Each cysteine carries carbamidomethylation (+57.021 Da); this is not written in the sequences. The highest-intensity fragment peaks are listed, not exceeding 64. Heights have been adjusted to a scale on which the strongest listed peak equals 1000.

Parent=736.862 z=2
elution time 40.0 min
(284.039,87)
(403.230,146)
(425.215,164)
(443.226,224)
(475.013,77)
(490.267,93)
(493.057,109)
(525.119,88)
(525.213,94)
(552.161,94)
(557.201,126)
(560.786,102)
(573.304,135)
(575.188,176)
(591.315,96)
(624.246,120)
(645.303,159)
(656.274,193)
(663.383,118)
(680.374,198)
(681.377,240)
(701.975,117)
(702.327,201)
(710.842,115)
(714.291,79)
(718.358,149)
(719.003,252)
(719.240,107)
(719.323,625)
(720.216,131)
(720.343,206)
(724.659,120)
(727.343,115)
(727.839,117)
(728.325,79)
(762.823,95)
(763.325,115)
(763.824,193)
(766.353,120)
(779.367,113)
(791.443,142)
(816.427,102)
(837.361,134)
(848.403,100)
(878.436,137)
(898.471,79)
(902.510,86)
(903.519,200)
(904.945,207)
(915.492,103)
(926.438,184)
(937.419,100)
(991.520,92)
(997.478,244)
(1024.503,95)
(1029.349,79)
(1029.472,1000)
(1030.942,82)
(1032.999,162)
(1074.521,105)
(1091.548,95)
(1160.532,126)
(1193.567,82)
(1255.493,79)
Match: ALQYAFDNFDIR
Confidence in the match: 90%
PTMs: none; Chemical formula: C68H97N17O20; Bond coverage: 5 of 11; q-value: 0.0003; Precursor neutral mass: 1471.709 Da
Fragment assignments:
997.478	y8
926.438	y7
403.230	y3
1160.532	y9
779.367	y6

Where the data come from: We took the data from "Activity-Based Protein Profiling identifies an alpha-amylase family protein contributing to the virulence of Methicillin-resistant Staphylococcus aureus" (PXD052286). Taxon: Staphylococcus aureus. The sample: strain: USA300 JE2; material: cells; medium: tryptic soy agar with 100 mM MgCl2; time: 24 h growth; extract: streptavidin enrichment of probe-labelled proteins. Enzymatic digestion was performed using trypsin. Instrument: LTQ Orbitrap; fragmentation: CID.